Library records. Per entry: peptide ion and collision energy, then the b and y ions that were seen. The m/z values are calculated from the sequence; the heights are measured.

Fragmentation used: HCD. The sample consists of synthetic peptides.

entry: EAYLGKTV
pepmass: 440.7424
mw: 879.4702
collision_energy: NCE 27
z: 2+
(118.09, 70) "y1"
(201.09, 200) "b2"
(219.13, 140) "y2"
(259.17, 50) "y5^2+"
(340.70, 120) "y6^2+"
(347.23, 90) "y3"
(364.15, 100) "b3"
(404.25, 999) "y4"
(517.33, 470) "y5"
(680.40, 240) "y6"
(751.43, 30) "y7"
(763.40, 30) "b7"

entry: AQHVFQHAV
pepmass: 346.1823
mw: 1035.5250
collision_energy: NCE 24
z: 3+
(118.09, 303) "y1"
(169.08, 30) "b3^2+"
(189.12, 424) "y2"
(200.10, 121) "b2"
(292.15, 61) "b5^2+"
(301.16, 91) "y5^2+"
(326.18, 605) "y3"
(337.16, 878) "b3"
(350.69, 61) "y6^2+"
(419.22, 726) "y7^2+"
(424.71, 969) "b7^2+"
(436.23, 575) "b4"
(454.24, 394) "y4"
(460.23, 212) "b8^2+"
(483.25, 545) "y8^2+"
(583.30, 272) "b5"
(601.31, 999) "y5"
(700.38, 575) "y6"
(711.36, 303) "b6"

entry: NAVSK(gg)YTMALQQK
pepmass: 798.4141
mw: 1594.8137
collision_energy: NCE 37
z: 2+
(147.11, 290) "y1"
(186.09, 999) "b2"
(275.17, 260) "y2"
(285.16, 699) "b3"
(403.23, 170) "y3"
(516.31, 390) "y4"
(587.35, 420) "y5"
(718.39, 210) "y6"
(819.44, 589) "y7"
(982.50, 589) "y8"

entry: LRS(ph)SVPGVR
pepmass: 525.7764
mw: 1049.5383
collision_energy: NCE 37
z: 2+
(175.12, 589) "y1"
(270.19, 210) "b2"
(274.19, 30) "y2"
(331.21, 50) "y3"
(428.26, 999) "y4"
(437.19, 60) "b3"
(469.23, 60) "y8^2+"
(524.22, 10) "b4"
(527.33, 130) "y5"
(614.36, 370) "y6"
(623.29, 180) "b5"
(777.37, 80) "b7"
(781.36, 40) "y7"
(876.43, 30) "b8"

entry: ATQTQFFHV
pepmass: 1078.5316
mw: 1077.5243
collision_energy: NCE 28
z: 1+
(255.15, 689) "y2"
(301.15, 60) "b3"
(402.21, 529) "y3"
(530.26, 210) "b5"
(549.28, 490) "y4"
(677.33, 509) "b6"
(778.39, 280) "y6"
(824.39, 270) "b7"
(906.45, 90) "y7"
(961.45, 999) "b8"

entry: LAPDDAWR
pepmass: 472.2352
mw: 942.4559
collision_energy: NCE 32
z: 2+
(175.12, 60) "y1"
(185.13, 110) "b2"
(361.20, 40) "y2"
(380.17, 999) "y6^2+"
(415.69, 20) "y7^2+"
(432.24, 180) "y3"
(547.26, 370) "y4"
(662.29, 609) "y5"
(759.34, 609) "y6"
(830.38, 50) "y7"

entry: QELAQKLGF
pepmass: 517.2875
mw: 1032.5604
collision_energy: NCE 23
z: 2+
(166.09, 390) "y1"
(223.11, 589) "y2"
(258.11, 599) "b2"
(332.19, 130) "y6^2+"
(336.19, 130) "y3"
(371.19, 240) "b3"
(388.74, 400) "y7^2+"
(406.24, 50) "b7^2+"
(434.75, 130) "b8^2+"
(442.23, 160) "b4"
(453.26, 20) "y8^2+"
(464.29, 979) "y4"
(570.29, 60) "b5"
(592.35, 889) "y5"
(663.38, 999) "y6"
(698.38, 40) "b6"
(776.47, 709) "y7"
(811.47, 110) "b7"
(868.49, 50) "b8"
(905.51, 60) "y8"

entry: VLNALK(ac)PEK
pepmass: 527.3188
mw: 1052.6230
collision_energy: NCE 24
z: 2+
(147.11, 30) "y1"
(213.16, 390) "b2"
(327.20, 120) "b3"
(373.21, 250) "y3"
(398.24, 90) "b4"
(421.24, 110) "y7^2+"
(477.78, 110) "y8^2+"
(511.32, 40) "b5"
(543.31, 180) "y4"
(656.40, 230) "y5"
(681.43, 70) "b6"
(727.43, 210) "y6"
(841.48, 999) "y7"
(907.52, 10) "b8"
(954.56, 90) "y8"

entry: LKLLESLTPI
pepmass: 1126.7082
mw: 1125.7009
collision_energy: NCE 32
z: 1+
(229.15, 210) "y2"
(242.19, 200) "b2"
(330.20, 70) "y3"
(355.27, 240) "b3"
(468.35, 160) "b4"
(597.40, 260) "b5"
(684.43, 380) "b6"
(797.51, 470) "b7"
(898.56, 999) "b8"
(995.61, 50) "b9"
(1013.62, 20) "y9"

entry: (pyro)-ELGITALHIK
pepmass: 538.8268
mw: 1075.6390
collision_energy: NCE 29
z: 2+
(147.11, 80) "y1"
(225.12, 50) "b2"
(260.20, 90) "y2"
(341.72, 80) "y6^2+"
(395.23, 120) "b4"
(397.26, 130) "y3"
(398.26, 70) "y7^2+"
(426.77, 160) "y8^2+"
(496.28, 160) "b5"
(510.34, 160) "y4"
(567.31, 30) "b6"
(581.38, 300) "y5"
(680.40, 10) "b7"
(682.42, 999) "y6"
(795.51, 10) "y7"
(817.46, 60) "b8"
(852.53, 40) "y8"
(930.54, 40) "b9"

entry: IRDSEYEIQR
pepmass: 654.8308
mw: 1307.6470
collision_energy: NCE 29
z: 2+
(175.12, 959) "y1"
(270.19, 330) "b2"
(303.18, 140) "y2"
(385.22, 350) "b3"
(416.26, 629) "y3"
(447.20, 80) "b7^2+"
(472.25, 50) "b4"
(503.75, 10) "b8^2+"
(545.30, 130) "y4"
(567.77, 10) "b9^2+"
(598.29, 270) "y9^2+"
(601.29, 470) "b5"
(708.37, 539) "y5"
(764.36, 250) "b6"
(837.41, 120) "y6"
(893.40, 999) "b7"
(924.44, 509) "y7"
(1006.48, 330) "b8"
(1039.47, 899) "y8"
(1134.54, 400) "b9"

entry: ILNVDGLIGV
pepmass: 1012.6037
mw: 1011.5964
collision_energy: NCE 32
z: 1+
(175.11, 20) "y2"
(227.18, 320) "b2"
(288.19, 120) "y3"
(341.22, 969) "b3"
(440.29, 260) "b4"
(555.31, 230) "b5"
(573.32, 20) "y6"
(612.34, 999) "b6"
(725.42, 749) "b7"
(838.50, 130) "b8"
(895.52, 30) "b9"

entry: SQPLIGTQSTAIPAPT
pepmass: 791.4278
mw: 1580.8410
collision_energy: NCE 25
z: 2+
(216.10, 60) "b2"
(217.12, 999) "y2"
(288.16, 40) "y3"
(313.15, 10) "b3"
(385.21, 689) "y4"
(426.23, 60) "b4"
(498.29, 70) "y5"
(539.32, 70) "b5"
(697.39, 30) "b7"
(757.41, 10) "y8"
(825.45, 30) "b8"
(912.48, 10) "b9"
(1013.53, 20) "b10"
(1043.54, 30) "y11"
(1084.56, 90) "b11"
(1156.62, 20) "y12"
(1197.65, 270) "b12"
(1365.74, 80) "b14"
(1366.76, 50) "y14"

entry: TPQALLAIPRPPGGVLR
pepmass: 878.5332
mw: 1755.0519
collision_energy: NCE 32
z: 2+
(175.12, 775) "y1"
(199.11, 75) "b2"
(288.20, 60) "y2"
(327.17, 60) "b3"
(398.20, 373) "b4"
(474.79, 164) "y9^2+"
(511.29, 358) "b5"
(531.33, 104) "y10^2+"
(566.85, 134) "y11^2+"
(623.39, 119) "y12^2+"
(624.37, 224) "b6"
(679.94, 60) "y13^2+"
(695.42, 999) "y7"
(715.45, 119) "y14^2+"
(779.48, 239) "y15^2+"
(808.49, 209) "b8"
(828.01, 552) "y16^2+"
(905.55, 60) "b9"
(948.57, 373) "y9"
(1061.65, 373) "b10"
(1132.69, 149) "y11"
(1245.78, 104) "y12"
(1369.80, 45) "b14"
(1581.95, 447) "b16"